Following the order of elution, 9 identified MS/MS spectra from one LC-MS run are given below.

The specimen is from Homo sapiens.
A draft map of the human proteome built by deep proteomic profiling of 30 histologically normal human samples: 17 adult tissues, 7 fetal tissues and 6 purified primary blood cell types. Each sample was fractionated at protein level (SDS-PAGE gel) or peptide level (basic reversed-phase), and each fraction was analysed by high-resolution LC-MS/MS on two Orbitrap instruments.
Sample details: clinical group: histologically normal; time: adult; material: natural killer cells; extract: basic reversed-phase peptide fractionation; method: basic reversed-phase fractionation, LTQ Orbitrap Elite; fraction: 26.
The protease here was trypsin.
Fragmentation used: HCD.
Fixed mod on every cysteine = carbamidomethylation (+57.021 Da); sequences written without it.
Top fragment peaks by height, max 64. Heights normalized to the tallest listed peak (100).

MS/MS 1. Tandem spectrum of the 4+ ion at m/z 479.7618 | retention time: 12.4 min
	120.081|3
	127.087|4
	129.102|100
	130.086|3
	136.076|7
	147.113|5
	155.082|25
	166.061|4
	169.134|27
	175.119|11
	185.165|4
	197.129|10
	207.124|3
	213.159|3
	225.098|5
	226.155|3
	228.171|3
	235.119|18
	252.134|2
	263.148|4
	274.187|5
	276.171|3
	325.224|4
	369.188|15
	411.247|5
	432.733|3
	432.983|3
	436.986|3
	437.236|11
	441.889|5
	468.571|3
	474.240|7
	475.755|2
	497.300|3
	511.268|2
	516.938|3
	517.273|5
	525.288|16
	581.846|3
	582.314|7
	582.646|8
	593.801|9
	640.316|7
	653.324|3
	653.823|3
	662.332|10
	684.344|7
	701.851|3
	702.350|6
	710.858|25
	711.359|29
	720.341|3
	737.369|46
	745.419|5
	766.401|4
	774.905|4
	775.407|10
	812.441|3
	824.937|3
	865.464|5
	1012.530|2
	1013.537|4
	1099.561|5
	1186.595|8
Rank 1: (carb)-KPVKPHSSFKPDNHVR (confident)
Peak annotations: 737.369 y6, 711.359 y12(2+) M+1, 169.134 internal PV-CO, 710.858 y12(2+), 235.119 internal PH, 525.288 y4, 369.188 y6(2+), 175.119 y1, 662.332 y11(2+), 197.129 internal PV, 593.801 y10(2+), 582.646 y15(3+) M+1, 1186.595 y10, 640.316 y5, 582.314 y15(3+), 684.344 internal PHSSFK, 474.240 y12(3+), 702.350 y12-NH3(2+), 225.098 internal HS, 1099.561 y9, 274.187 y2, 441.889 y11(3+), 517.273 y13(3+) M+1, 411.247 y3, 865.464 y7, 774.905 y13(2+), 263.148 y4(2+), 325.224 internal PVK, 228.171 internal VK, 653.823 y11-NH3(2+), 120.081 imm. F, 720.341 y6-NH3, 701.851 y12-H2O(2+), 226.155 internal KP, 276.171 internal FK, 207.124 internal PH-CO, 516.938 y13(3+), 436.986 y15(4+), 653.324 y11-H2O(2+), 1012.530 y8, 252.134 b2-NH3

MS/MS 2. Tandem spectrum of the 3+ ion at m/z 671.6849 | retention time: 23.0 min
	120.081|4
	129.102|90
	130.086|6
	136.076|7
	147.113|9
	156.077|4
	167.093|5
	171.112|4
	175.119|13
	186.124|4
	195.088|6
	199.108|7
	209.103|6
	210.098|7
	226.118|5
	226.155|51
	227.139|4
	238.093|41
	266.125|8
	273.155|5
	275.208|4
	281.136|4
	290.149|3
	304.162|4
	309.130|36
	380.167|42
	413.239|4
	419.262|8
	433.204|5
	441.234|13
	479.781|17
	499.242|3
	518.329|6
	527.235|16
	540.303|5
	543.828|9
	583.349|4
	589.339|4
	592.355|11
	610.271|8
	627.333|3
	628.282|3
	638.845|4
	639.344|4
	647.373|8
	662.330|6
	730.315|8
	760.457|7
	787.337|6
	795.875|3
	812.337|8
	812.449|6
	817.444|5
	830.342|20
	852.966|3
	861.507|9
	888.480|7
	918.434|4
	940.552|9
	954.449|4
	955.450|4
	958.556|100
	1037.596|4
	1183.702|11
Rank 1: (carb)-GHAAFTSDPKPTIEVSGKK (confident)
Peak annotations: 958.556 y9, 129.102 y1-H2O, 226.155 internal PK, 380.167 b4, 238.093 b2, 309.130 b3, 830.342 b8, 479.781 y9(2+), 527.235 b5, 441.234 internal PTIE, 592.355 y11(2+), 1183.702 y11, 940.552 y9-H2O, 147.113 y1, 543.828 y10(2+), 861.507 y8, 419.262 y4, 647.373 y6, 610.271 b6-H2O, 812.337 b8-H2O, 210.098 a2, 199.108 internal PT, 760.457 y7, 888.480 y17(2+), 518.329 y5, 130.086 y1-NH3, 209.103 internal HA, 540.303 internal PTIEV, 273.155 internal SGK, 817.444 y15(2+), 281.136 a3, 120.081 imm. F, 275.208 y2, 186.124 internal GK, 583.349 y11-H2O(2+), 171.112 internal PT-CO, 290.149 internal AAF, 627.333 internal PTIEVS, 852.966 y16(2+), 499.242 a5, 628.282 b6

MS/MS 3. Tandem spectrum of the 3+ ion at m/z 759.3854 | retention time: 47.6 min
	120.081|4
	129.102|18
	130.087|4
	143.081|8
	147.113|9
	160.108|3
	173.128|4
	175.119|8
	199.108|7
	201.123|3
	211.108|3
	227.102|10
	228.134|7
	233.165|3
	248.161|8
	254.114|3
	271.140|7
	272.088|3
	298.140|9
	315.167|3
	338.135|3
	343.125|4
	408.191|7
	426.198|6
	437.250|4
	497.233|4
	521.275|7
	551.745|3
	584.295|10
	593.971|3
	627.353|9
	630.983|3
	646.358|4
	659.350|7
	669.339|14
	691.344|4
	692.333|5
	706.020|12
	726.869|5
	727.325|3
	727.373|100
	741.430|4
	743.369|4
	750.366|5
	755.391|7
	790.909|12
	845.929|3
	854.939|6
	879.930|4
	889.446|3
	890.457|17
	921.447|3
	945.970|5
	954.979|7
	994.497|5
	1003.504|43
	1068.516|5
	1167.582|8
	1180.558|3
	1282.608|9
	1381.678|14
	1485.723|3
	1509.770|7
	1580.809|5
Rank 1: (carb)-VQPEAQAKVDVFREDLCTK (confident)
Peak annotations: 1003.504 y17(2+), 129.102 y1-H2O, 890.457 y15(2+), 669.339 y17(3+), 1381.678 y11, 790.909 y13(2+), 227.102 internal PE, 584.295 y9(2+), 147.113 y1, 1282.608 y10, 298.140 internal PEA, 248.161 y2, 1167.582 y9, 143.081 b1, 755.391 y12(2+), 521.275 y4, 271.140 b2, 408.191 y3, 199.108 internal PE-CO, 1509.770 y12, 954.979 y16(2+), 854.939 y14(2+), 426.198 internal QPEA, 1580.809 y13, 945.970 y16-H2O(2+), 994.497 y17-H2O(2+), 1068.516 y8, 130.087 y1-NH3, 691.344 y11(2+), 497.233 b4, 120.081 imm. F, 254.114 b2-NH3, 845.929 y14-H2O(2+), 921.447 y7

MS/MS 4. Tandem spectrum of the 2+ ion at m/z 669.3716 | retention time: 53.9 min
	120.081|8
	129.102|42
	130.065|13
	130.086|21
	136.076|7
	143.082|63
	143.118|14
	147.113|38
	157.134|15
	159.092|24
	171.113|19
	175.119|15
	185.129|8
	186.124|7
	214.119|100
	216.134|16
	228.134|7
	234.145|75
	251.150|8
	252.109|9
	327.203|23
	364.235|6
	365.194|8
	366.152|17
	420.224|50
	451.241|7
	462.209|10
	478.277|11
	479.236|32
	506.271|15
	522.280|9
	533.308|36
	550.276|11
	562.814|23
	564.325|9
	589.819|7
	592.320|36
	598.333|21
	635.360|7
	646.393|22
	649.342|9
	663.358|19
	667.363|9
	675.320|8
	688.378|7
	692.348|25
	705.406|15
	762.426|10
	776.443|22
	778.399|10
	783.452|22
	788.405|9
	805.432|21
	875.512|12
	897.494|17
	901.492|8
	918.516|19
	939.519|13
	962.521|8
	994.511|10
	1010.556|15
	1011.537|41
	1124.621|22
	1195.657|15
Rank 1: (carb)-VALNNHLLWSK (confident)
Peak annotations: 214.119 b2, 234.145 y2, 143.082 b1, 420.224 y3, 129.102 y1-H2O, 1011.537 y8, 147.113 y1, 533.308 y4, 479.236 internal LNNH, 692.348 b6, 159.092 imm. W, 562.814 y9(2+), 327.203 b3, 783.452 y6, 1124.621 y9, 646.393 y5, 130.086 y1-NH3, 598.333 y10(2+), 805.432 b7, 918.516 b8, 897.494 y7, 366.152 internal NNH, 216.134 y2-H2O, 1195.657 y10, 157.134 internal AL-CO, 506.271 y8(2+), 478.277 internal NHLL, 994.511 y8-NH3, 252.109 internal NH, 788.405 b7-NH3, 365.194 internal NHL, 251.150 internal HL, 185.129 internal AL, 901.492 b8-NH3, 675.320 b6-NH3, 186.124 a2, 228.134 internal LN, 589.819 y10-NH3(2+), 364.235 internal HLL

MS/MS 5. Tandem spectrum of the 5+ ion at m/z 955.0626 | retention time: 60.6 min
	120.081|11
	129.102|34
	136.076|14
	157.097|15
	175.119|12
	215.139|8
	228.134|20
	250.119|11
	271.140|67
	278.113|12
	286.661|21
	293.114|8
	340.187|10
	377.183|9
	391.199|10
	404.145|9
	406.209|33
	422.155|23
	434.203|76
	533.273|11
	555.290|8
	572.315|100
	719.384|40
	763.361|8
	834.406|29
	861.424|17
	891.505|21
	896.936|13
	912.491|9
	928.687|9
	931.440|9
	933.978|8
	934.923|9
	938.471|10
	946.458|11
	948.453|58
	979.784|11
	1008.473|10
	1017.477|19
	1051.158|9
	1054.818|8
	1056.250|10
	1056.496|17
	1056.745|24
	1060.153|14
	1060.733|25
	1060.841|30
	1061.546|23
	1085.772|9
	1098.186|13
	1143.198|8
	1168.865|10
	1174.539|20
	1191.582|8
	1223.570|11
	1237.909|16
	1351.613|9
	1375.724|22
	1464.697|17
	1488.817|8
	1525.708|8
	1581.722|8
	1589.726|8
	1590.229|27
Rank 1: (carb)-LNYVPLEKQEEERQDGGQNESFKRYEEELEINDFPQTAR (fairly confident)
Peak annotations: 572.315 y5, 434.203 b3, 271.140 b2, 948.453 y8, 719.384 y6, 129.102 a1, 406.209 a3, 834.406 y7, 422.155 internal YEE, 1061.546 y9, 286.661 y5(2+), 228.134 internal IN, 157.097 b1, 136.076 imm. Y, 175.119 y1, 278.113 internal NY, 120.081 imm. F, 533.273 b4, 250.119 internal NY-CO, 340.187 internal PLE, 377.183 internal NYV, 404.145 internal YEE-H2O, 555.290 y5-NH3, 293.114 internal YE

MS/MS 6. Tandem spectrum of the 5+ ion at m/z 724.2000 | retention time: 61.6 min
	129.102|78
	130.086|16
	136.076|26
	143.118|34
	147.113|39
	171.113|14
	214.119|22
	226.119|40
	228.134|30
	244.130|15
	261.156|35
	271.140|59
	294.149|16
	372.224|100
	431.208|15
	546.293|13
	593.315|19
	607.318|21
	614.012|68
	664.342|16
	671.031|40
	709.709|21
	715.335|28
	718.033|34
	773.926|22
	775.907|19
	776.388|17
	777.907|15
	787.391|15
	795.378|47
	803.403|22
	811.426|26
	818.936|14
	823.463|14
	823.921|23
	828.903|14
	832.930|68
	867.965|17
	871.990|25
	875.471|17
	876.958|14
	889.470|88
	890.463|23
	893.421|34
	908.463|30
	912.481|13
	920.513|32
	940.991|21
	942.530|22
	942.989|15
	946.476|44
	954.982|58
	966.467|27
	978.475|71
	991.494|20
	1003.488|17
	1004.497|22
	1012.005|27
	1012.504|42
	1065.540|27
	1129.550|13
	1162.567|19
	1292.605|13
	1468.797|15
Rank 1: (carb)-ALLHEGPESPHRPSLIPPVTFEVKAESLGIPQK (fairly confident)
Peak annotations: 372.224 y3, 889.470 b16(2+), 129.102 y1-H2O, 614.012 y17(3+), 832.930 b15(2+), 147.113 y1, 920.513 y17(2+), 228.134 b2, 871.990 y16(2+), 823.921 b15-H2O(2+), 942.530 y9, 773.926 y14(2+), 607.318 b5, 593.315 b16(3+), 776.388 b14(2+), 664.342 b6, 130.086 y1-NH3, 1468.797 y27-NH3(2+), 823.463 y15(2+)

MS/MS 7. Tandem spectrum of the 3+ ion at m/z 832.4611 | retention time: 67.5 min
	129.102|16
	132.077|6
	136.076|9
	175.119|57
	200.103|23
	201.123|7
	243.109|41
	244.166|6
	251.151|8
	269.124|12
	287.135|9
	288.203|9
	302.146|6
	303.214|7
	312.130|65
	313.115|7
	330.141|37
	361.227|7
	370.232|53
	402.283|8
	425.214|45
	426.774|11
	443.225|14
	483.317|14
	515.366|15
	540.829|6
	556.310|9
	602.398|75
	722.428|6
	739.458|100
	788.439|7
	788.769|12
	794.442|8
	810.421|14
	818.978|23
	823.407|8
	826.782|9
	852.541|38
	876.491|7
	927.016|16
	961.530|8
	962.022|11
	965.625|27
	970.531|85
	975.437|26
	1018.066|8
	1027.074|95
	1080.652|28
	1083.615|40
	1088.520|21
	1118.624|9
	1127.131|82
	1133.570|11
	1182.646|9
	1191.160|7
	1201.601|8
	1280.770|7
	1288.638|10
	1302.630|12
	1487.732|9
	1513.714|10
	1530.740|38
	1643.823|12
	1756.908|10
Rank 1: (carb)-AQSLLSTDREASIDILHSIVKR (confident)
Peak annotations: 739.458 y6, 1027.074 y18(2+), 970.531 y17(2+), 1127.131 y20(2+), 602.398 y5, 312.130 b3-H2O, 175.119 y1, 370.232 y6(2+), 425.214 b4-H2O, 243.109 b2, 1083.615 y19(2+), 852.541 y7, 1530.740 b14, 330.141 b3, 1080.652 y9, 965.625 y8, 818.978 y14(2+), 927.016 y16(2+), 515.366 y4, 483.317 y8(2+), 443.225 b4, 1643.823 b15, 1302.630 b12, 426.774 y7(2+), 962.022 y17-NH3(2+), 1513.714 b14-NH3, 1756.908 b16, 1118.624 y20-NH3(2+), 556.310 b5, 826.782 p-NH3(3+), 1182.646 y21-NH3(2+), 251.151 internal LH, 961.530 y17-H2O(2+), 402.283 y3, 794.442 y21(3+), 1018.066 y18-H2O(2+), 303.214 y2, 361.227 y6-H2O(2+), 1280.770 y11, 876.491 y15(2+), 201.123 internal SL, 313.115 b3-NH3, 1191.160 y21(2+), 540.829 y9(2+), 722.428 y6-NH3, 302.146 a3

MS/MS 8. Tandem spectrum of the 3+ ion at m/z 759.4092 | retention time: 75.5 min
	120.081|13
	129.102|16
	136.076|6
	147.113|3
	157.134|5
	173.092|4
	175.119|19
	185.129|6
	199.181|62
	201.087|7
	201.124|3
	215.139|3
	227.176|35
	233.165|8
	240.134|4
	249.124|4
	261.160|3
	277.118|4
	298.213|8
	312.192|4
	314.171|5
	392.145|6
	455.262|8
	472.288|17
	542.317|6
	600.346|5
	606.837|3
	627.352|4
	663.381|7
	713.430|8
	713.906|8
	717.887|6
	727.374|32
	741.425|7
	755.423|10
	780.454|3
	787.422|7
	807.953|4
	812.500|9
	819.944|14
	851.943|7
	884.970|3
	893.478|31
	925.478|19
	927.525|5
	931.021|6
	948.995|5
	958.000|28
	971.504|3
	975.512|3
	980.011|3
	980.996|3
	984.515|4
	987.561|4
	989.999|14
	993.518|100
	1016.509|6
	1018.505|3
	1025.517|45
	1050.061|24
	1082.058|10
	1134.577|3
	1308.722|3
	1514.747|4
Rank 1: ILAEFEM(ox)TLERDVLQPLSR (confident)
Peak annotations: 993.518 y17-CH4SO(2+), 199.181 a2, 1025.517 y17(2+), 227.176 b2, 893.478 y15-CH4SO(2+), 958.000 y16-CH4SO(2+), 1050.061 y18-CH4SO(2+), 925.478 y15(2+), 175.119 y1, 472.288 y4, 819.944 y14-CH4SO(2+), 989.999 y16(2+), 120.081 imm. F, 1082.058 y18(2+), 755.423 y13-CH4SO(2+), 812.500 y7, 298.213 b3, 713.430 y6, 455.262 y4-NH3, 713.906 y12(2+), 851.943 y14(2+), 201.087 internal AE, 787.422 y13(2+), 663.381 y11(2+), 542.317 y9(2+), 185.129 internal LA, 1016.509 y17-H2O(2+), 600.346 y5, 314.171 internal LAE, 927.525 y8, 157.134 internal LA-CO, 249.124 internal EF-CO, 277.118 internal EF, 173.092 internal AE-CO, 980.996 y16-H2O(2+), 1308.722 y11-NH3, 606.837 y10(2+), 201.124 internal LS, 215.139 internal TL

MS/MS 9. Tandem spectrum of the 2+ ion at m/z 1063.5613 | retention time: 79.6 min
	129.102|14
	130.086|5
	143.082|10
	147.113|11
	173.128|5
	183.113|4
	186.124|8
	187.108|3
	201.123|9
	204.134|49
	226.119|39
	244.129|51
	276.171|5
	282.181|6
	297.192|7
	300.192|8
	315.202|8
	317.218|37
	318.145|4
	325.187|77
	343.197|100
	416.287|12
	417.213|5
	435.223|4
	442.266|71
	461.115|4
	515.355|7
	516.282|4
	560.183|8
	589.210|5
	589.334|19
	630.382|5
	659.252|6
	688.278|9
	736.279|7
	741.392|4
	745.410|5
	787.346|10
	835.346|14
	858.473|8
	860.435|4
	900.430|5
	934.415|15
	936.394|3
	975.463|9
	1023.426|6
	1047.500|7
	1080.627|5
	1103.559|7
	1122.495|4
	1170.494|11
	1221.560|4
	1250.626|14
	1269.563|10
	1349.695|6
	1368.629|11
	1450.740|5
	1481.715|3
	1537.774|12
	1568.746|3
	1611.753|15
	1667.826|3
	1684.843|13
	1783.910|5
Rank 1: (carb)-VTVVFSTVFKDDDDVVIGK (confident)
Peak annotations: 343.197 b3, 325.187 b3-H2O, 442.266 b4, 244.129 b2, 204.134 y2, 226.119 b2-H2O, 317.218 y3, 589.334 b5, 1611.753 b14, 129.102 y1-H2O, 1250.626 y11, 1684.843 y15, 416.287 y4, 1537.774 y14, 147.113 y1, 143.082 b1, 201.123 internal TV, 975.463 y9, 315.202 a3, 858.473 b8-H2O, 300.192 y3-NH3, 186.124 y2-H2O, 1103.559 y10, 515.355 y5, 1349.695 y12, 276.171 internal FK, 1783.910 y16, 130.086 y1-NH3, 173.128 internal TV-CO, 1450.740 y13, 630.382 y6, 745.410 y7, 183.113 internal TV-H2O, 860.435 y8, 461.115 internal DDDD, 435.223 internal VFST, 187.108 y2-NH3, 1667.826 y15-NH3